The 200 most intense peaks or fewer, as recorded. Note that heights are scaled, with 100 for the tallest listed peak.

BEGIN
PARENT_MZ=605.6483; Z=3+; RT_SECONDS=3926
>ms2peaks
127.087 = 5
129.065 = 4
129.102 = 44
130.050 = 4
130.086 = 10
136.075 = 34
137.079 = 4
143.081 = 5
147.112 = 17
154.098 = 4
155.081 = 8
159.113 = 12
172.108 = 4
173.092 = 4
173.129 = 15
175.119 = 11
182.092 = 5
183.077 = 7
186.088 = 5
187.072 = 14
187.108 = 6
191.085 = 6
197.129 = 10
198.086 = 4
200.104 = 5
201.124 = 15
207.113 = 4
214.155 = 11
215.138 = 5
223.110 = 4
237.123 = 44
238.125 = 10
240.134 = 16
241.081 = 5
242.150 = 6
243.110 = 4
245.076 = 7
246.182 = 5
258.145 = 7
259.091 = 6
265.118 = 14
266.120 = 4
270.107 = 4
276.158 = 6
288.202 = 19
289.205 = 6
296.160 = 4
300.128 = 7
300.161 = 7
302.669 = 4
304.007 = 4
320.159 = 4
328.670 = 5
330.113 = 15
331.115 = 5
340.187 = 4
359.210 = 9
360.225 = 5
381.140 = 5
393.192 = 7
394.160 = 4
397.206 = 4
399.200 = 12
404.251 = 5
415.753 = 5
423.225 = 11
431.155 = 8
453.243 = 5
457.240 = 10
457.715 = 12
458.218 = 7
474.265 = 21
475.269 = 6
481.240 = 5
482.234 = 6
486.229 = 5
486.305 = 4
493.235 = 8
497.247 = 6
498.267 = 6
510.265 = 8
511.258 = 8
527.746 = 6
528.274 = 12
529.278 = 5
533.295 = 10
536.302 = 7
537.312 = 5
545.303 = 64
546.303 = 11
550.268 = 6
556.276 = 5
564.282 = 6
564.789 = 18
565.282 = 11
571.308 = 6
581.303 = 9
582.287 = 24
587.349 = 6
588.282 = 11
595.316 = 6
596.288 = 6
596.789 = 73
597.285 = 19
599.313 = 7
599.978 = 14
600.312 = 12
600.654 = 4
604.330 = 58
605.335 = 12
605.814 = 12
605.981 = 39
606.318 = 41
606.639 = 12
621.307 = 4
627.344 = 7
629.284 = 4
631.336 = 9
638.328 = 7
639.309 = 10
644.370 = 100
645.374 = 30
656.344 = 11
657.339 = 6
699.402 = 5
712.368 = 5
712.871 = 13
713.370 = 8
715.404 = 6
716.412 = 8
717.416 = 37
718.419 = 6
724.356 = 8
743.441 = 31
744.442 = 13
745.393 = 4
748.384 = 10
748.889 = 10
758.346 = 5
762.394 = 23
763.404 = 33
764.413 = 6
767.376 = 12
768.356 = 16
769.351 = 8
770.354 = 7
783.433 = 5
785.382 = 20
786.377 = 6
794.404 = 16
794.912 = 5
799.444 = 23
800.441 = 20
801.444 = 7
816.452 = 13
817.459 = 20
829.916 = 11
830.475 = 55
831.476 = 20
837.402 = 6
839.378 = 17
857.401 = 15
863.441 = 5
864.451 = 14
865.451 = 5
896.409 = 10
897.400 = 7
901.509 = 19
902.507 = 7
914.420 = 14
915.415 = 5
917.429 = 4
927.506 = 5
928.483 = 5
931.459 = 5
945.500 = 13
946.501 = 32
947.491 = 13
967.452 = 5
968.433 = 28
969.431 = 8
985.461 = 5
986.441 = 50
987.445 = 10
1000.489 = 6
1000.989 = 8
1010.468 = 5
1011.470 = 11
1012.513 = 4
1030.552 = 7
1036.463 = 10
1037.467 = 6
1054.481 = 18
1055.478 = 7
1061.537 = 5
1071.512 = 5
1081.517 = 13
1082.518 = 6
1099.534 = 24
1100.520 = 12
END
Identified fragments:
y1 +K 147.112
y2 +V 246.182
y3 +N 360.225
y4 +N 474.265
y5 +A 545.303
y6 +V 644.370
y7 +V 743.441
y8 +S 830.475
y9 +A 901.509
y10 +E 1030.552
b2 +QI 242.150
b5 +ATN 528.274
b6 +A 599.313
b7 +G 656.344
b8 +E 785.382
b9 +E 914.420
b10 +A 985.461
y1-H2O 129.102
y1-NH3 130.086
y4-NH3 457.240
y6-NH3 627.344
b3-NH3 296.160
b4-NH3 397.206
b5-H2O 510.265
b6-H2O 581.303
b6-NH3 582.287
b7-H2O 638.328
b7-NH3 639.309
b8-H2O 767.376
b8-NH3 768.356
b9-H2O 896.409
b9-NH3 897.400
b10-H2O 967.452
b10-NH3 968.433
b11-H2O 1054.481
a2 214.155
precursor-NH3^3 599.978
internal ASV-H2O 240.134
internal NAG 243.110
internal ASV 258.145
internal ANN 300.128
internal VANN 399.200
y4 M+1 475.269
b5 M+1 529.278
y5 M+1 546.303
precursor-NH3^3 M+1 600.312
y6 M+1 645.374
y7 M+1 744.442
y8 M+1 831.476
y9 M+1 902.507
b10-NH3 M+1 969.431
b11-H2O M+1 1055.478
Call: QIATNAGEEASVVANNVK, confident
Modified residues: none | Monoisotopic mass: 1813.9170 Da | Intensity explained: 35% | Backbone bonds with an ion: 14 of 17 | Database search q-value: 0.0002

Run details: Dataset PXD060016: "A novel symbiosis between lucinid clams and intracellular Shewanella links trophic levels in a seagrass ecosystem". Gill proteins extracted in SDT buffer and digested with trypsin by FASP; 800 ng of peptides separated on a 75 cm C18 column with a 140 min gradient; Q Exactive HF data-dependent top-15 HCD acquisition. Sample details: organism: Loripes orbiculatus with symbionts (Candidatus Thiodiazotropha taylori, Shewanella sp.); material: gill tissue; setting: intertidal seagrass sediment. Proteins were subjected to digestion with trypsin. Peptides were fragmented with HCD and the spectra were recorded on Q Exactive HF.